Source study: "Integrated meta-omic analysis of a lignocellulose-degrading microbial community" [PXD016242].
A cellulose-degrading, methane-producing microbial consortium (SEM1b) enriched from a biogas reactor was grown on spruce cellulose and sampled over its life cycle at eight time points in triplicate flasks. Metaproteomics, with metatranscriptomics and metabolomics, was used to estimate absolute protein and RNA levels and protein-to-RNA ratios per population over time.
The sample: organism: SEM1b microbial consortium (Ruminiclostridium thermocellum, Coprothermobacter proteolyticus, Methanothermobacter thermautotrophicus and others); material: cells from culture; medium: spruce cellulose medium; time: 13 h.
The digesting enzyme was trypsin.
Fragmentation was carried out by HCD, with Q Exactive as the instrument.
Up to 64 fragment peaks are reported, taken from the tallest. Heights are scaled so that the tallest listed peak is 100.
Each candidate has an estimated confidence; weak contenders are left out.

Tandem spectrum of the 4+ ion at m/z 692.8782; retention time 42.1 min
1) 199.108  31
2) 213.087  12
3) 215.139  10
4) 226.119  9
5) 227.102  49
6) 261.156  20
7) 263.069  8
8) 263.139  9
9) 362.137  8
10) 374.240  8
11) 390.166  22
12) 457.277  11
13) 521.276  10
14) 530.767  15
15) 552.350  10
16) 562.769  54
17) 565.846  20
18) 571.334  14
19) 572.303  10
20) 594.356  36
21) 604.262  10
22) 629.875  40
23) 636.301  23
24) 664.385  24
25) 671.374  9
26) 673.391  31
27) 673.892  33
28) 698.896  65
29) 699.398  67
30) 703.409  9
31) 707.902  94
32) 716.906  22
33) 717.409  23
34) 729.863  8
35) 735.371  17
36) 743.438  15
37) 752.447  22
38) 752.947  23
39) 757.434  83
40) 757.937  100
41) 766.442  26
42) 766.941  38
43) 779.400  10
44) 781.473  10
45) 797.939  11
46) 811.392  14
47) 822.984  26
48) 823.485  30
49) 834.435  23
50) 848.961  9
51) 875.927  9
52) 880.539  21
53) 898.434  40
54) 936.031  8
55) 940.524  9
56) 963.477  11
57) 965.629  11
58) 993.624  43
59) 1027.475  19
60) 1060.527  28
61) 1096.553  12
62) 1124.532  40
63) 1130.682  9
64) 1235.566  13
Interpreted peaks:
261.16 y2
374.24 y3
521.28 y4
636.30 y5
735.37 y6
898.43 y7
1027.48 y8
1124.53 y9
562.77 y9(2+)
571.33 b5
781.47 b7
880.54 b8
993.62 b9
1130.68 b10
565.85 b10(2+)
594.36 b11(2+)
629.88 b12(2+)
673.39 b13(2+)
716.91 b14(2+)
766.44 b15(2+)
822.98 b16(2+)
936.03 b18(2+)
457.28 y4-CH4SO
572.30 y5-CH4SO
671.37 y6-CH4SO
834.44 y7-CH4SO
963.48 y8-CH4SO
1060.53 y9-CH4SO
530.77 y9-CH4SO(2+)
811.39 y15-NH3(2+)
664.39 b13-H2O(2+)
707.90 b14-H2O(2+)
757.43 b15-H2O(2+)
965.63 a9
199.11 int(PE-CO)
227.10 int(PE)
263.07 int(DM(ox))
263.14 int(YV)
362.14 int(VDM(ox))
390.17 int(PEY)
604.26 int(PEYVD)
673.89 b13(2+) isotope
717.41 b14(2+) isotope
757.94 b15-H2O(2+) isotope
766.94 b15(2+) isotope
823.49 b16(2+) isotope
Candidates:
#1 RLPGFPIVLHGASSVIPEYVDM(ox)INK: 0.99
PTMs: oxidation on M22 | Calculated mass: 2767.4731 Da | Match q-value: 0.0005 | From protein: Fructose-bisphosphate aldolase (Cthe_0349, A3DCA8) | Taxon: Acetivibrio thermocellus | Neutral mass: 2767.484 Da